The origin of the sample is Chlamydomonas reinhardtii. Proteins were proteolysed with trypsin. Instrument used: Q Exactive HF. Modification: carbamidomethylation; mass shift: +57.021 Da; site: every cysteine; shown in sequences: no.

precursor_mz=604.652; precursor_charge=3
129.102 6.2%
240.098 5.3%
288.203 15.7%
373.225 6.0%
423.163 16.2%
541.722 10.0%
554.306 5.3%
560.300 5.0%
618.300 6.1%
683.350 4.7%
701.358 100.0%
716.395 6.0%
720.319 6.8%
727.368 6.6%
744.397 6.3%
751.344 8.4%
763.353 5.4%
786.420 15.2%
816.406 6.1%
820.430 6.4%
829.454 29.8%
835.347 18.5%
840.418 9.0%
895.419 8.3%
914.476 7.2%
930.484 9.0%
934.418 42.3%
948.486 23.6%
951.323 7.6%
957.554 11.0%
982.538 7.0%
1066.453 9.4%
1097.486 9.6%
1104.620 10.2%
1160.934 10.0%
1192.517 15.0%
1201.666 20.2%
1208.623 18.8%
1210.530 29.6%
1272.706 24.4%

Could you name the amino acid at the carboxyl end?
R, arginine.

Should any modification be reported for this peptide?
Yes, cyclisation to pyroglutamate on the N-terminus.

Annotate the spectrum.
288.203 → y2 +LR
701.358 → y6
829.454 → y7 +K
957.554 → y8 +K
1104.620 → y9 +F
1201.666 → y10 +P
1272.706 → y11 +A
240.098 → b2 +(-17.03)-QQ
683.350 → y6-18
423.163 → b4-18
373.225 → internal PFK

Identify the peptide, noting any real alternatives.
(-17.03)-QQNSVAPFKKPSNDLR (99%)

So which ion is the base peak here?
Assignment for m/z 701.358: y6, i.e. the last 6 residues (PSNDLR), charge 1+.

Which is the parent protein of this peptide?
Desiccation-related protein PCC13-62 (CHLRE_01g033300v5, A8HQR8), residues 200 to 215.